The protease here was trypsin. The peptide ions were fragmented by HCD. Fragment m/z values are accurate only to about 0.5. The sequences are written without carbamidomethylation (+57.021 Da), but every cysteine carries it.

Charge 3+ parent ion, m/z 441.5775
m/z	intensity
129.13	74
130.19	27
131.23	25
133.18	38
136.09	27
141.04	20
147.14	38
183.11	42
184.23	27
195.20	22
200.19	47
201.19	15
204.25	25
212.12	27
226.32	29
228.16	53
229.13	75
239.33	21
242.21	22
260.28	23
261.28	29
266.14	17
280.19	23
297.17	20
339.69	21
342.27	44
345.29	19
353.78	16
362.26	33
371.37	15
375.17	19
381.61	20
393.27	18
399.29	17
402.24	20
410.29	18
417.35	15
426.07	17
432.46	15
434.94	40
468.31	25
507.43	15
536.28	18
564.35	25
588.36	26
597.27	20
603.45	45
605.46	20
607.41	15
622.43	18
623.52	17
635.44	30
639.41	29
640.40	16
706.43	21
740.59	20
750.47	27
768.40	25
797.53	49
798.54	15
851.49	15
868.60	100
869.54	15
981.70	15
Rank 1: INNLAGHLQTNK (confident)
PTMs: none; Chemical formula: C56H95N19O18; Explained intensity: 41%; Bonds covered: 11 of 11
Annotation:
m/z 129.13: y1-H2O
m/z 147.14: y1
m/z 200.19: a2
m/z 228.16: b2
m/z 261.28: y2
m/z 342.27: b3
m/z 345.29: y3-NH3
m/z 362.26: y3
m/z 399.29: y7²⁺
m/z 417.35: b8²⁺
m/z 434.94: y8²⁺
m/z 603.45: y5
m/z 605.46: y11²⁺
m/z 740.59: y6
m/z 797.53: y7
m/z 798.54: y7 isotope
m/z 851.49: y8-NH3
m/z 868.60: y8
m/z 869.54: y8 isotope
m/z 981.70: y9